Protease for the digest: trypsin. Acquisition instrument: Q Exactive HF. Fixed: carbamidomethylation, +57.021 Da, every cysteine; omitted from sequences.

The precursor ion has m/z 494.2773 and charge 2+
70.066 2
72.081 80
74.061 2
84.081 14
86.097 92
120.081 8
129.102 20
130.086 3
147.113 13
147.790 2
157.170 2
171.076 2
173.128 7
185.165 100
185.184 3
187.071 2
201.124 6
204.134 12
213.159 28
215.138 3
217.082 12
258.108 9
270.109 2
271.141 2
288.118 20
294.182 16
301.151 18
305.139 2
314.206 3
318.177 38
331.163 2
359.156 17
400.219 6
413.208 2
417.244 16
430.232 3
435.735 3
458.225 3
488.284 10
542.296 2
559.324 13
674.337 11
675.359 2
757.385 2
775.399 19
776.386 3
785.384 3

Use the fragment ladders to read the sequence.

The precursor at m/z 494.2773, charge 2+, has a neutral mass of 986.540 Da.

From the C-terminus, the y series, with water plus one proton (19.018) as its origin:
y1 147.113: +128.095 = K
y2 204.134: +57.021 = G
y3 318.177: +114.043 = N
y4 417.244: +99.067 = V
y5 488.284: +71.040 = A
y6 559.324: +71.040 = A
y7 674.337: +115.013 = D
y8 775.399: +101.062 = T
The last y ion falls 212.15 short of MH+, which corresponds to possibly L/I + V (order not shown)

b ladder as read from the N-terminus, with a proton (1.007) as the base:
b2 213.159: +212.152 = possibly L/I + V (order not shown)
b3 314.206: +101.047 = T

That gives [212.152 Da]TDAAVNGK; these steps do not settle the rest.

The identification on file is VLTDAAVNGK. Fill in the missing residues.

Gap 212.152 -> VL (212.152)
Whole peptide: calculated 986.540 Da, measured 986.540.

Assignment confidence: 99%
Explained peaks:
72.081 → immonium V
74.061 → immonium T
84.081 → immonium K-NH3
86.097 → immonium L/I
129.102 → y1-H2O
130.086 → y1-NH3
147.113 → y1
185.165 → a2
187.071 → internal DA
204.134 → y2
213.159 → b2
215.138 → internal LT
217.082 → internal TD
258.108 → internal DAA
270.109 → internal TDA-H2O
271.141 → internal VNG
288.118 → internal TDA
301.151 → y3-NH3
314.206 → b3
318.177 → y3
359.156 → internal TDAA
400.219 → y4-NH3
417.244 → y4
435.735 → y9-H2O++
488.284 → y5
542.296 → y6-NH3
559.324 → y6
674.337 → y7
757.385 → y8-H2O
775.399 → y8